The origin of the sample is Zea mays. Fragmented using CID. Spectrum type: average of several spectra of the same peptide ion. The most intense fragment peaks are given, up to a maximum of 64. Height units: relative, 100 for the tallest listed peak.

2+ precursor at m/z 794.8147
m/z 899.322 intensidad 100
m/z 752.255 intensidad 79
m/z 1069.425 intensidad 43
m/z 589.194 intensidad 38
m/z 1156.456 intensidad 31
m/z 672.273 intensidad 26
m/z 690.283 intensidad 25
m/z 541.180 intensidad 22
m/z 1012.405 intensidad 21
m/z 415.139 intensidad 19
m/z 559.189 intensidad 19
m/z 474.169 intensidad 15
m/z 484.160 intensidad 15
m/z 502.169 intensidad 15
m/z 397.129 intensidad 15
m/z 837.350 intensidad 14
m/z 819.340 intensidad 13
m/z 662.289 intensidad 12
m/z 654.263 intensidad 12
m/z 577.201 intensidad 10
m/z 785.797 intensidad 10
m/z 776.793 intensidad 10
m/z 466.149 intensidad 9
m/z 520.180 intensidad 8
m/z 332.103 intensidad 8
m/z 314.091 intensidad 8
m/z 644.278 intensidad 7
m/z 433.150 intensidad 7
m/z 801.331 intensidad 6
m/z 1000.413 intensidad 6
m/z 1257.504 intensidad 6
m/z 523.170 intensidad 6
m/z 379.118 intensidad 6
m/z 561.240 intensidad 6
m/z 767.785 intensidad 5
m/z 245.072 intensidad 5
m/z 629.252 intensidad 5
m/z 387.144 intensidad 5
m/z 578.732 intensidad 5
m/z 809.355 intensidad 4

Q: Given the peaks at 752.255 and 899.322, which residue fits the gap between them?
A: The gap equals 147.067 and corresponds to phenylalanine (F), which has a residue mass of 147.068.

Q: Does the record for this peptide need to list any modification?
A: Yes, specifically carbamidomethylation on C11.

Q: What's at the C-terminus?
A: Residue: histidine (H).

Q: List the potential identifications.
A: EDSTSGLFYDC(+57.02)SAH
Match confidence: 99%

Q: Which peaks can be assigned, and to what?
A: {"245.072": "b2", "314.091": "b3-H2O", "332.103": "b3", "415.139": "b4-H2O", "433.150": "b4", "474.169": "y4", "502.169": "b5-H2O", "520.180": "b5", "559.189": "b6-H2O", "577.201": "b6", "578.732": "y10++", "589.194": "y5", "629.252": "y11++", "662.289": "a7", "672.273": "b7-H2O", "690.283": "b7", "752.255": "y6", "785.797": "precursor-H2O++", "809.355": "a8", "819.340": "b8-H2O", "837.350": "b8", "899.322": "y7", "1000.413": "b9", "1012.405": "y8", "1069.425": "y9", "1156.456": "y10", "1257.504": "y11"}

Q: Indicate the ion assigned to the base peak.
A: m/z 899.322 is labelled y7, which refers to the last 7 residues (FYDCSAH), charge 1+.